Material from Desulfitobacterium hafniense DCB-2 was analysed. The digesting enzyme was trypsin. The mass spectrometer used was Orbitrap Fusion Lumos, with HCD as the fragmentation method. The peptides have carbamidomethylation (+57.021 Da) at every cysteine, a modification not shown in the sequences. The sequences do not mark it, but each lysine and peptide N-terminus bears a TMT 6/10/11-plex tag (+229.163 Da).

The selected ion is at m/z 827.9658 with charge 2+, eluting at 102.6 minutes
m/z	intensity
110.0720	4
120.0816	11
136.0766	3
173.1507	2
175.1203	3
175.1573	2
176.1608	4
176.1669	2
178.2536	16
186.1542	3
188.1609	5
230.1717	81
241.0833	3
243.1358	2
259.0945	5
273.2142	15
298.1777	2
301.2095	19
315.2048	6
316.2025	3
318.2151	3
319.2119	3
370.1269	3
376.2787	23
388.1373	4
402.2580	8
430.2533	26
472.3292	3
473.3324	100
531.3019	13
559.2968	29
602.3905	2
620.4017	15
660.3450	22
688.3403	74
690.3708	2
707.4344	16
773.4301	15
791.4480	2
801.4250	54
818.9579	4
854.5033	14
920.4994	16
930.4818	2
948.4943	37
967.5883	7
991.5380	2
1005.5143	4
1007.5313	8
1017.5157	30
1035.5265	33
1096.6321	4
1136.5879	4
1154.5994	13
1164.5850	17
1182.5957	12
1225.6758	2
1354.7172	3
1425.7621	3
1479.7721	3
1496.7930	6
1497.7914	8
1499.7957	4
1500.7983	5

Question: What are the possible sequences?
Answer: AEEELFSFPK
Match probability: 99%
Lower-ranked matches: nothing close

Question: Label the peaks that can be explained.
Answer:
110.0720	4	n/a
120.0816	11	immonium F
136.0766	3	n/a
173.1507	2	n/a
175.1203	3	n/a
175.1573	2	n/a
176.1608	4	n/a
176.1669	2	n/a
178.2536	16	n/a
186.1542	3	n/a
188.1609	5	n/a
230.1717	81	whole tag
241.0833	3	internal-EE-H2O
243.1358	2	internal-EL
259.0945	5	internal-EE
273.2142	15	a1
298.1777	2	n/a
301.2095	19	b1
315.2048	6	n/a
316.2025	3	n/a
318.2151	3	n/a
319.2119	3	n/a
370.1269	3	internal-EEE-H2O
376.2787	23	y1
388.1373	4	internal-EEE
402.2580	8	a2
430.2533	26	b2
472.3292	3	n/a
473.3324	100	y2
531.3019	13	a3
559.2968	29	b3
602.3905	2	y3-H2O
620.4017	15	y3
660.3450	22	a4
688.3403	74	b4
690.3708	2	n/a
707.4344	16	y4
773.4301	15	a5
791.4480	2	n/a
801.4250	54	b5
818.9579	4	precursor-H2O++
854.5033	14	y5
920.4994	16	a6
930.4818	2	b6-H2O
948.4943	37	b6
967.5883	7	y6
991.5380	2	n/a
1005.5143	4	n/a
1007.5313	8	a7
1017.5157	30	b7-H2O
1035.5265	33	b7
1096.6321	4	y7
1136.5879	4	n/a
1154.5994	13	a8
1164.5850	17	b8-H2O
1182.5957	12	b8
1225.6758	2	y8
1354.7172	3	y9
1425.7621	3	n/a
1479.7721	3	n/a
1496.7930	6	n/a
1497.7914	8	n/a
1499.7957	4	n/a
1500.7983	5	n/a